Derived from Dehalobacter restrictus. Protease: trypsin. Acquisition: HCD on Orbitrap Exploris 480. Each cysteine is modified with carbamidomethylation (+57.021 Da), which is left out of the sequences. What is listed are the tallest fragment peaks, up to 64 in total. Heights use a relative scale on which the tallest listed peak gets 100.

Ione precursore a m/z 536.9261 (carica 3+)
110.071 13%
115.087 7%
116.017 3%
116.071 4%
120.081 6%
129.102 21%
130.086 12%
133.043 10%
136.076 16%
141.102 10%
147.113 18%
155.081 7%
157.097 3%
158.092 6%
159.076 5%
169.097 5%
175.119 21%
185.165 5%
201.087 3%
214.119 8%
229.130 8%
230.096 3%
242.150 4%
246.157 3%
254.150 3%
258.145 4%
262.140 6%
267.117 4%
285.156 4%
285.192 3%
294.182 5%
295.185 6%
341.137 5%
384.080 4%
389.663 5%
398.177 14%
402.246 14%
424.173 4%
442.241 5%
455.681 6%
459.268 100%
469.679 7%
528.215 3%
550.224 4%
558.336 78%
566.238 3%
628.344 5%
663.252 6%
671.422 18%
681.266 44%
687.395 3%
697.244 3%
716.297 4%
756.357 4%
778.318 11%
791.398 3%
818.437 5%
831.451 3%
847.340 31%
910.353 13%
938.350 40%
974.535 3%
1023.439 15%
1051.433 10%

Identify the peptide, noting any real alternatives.
MYRDDPCIVGGVAR [99%]

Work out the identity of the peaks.
129.10 = VG-CO internal, 133.04 = imm. C(cam), 136.08 = imm. Y, 157.10 = VG internal, 158.09 = y1-NH3, 175.12 = y1, 214.12 = VGG internal, 229.13 = y2-NH3, 246.16 = y2, 267.12 = a2, 285.16 = GGVA internal, 341.14 = b5^2, 389.66 = b6^2, 402.25 = y4, 442.24 = y5-NH3, 459.27 = y5, 469.68 = b7^2, 550.22 = YRDD internal, 558.34 = y6, 566.24 = b4, 663.25 = b5-H2O, 671.42 = y7, 681.27 = b5, 778.32 = b6, 831.45 = y8, 910.35 = a7, 938.35 = b7, 1023.44 = a8, 1051.43 = b8

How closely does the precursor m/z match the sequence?
Against the calculated m/z of 536.9256, the error is +1.0 ppm.

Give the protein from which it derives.
Acetyl-coenzyme A carboxylase carboxyl transferase subunit alpha (accA, A0A857DM99), residues 87 to 100.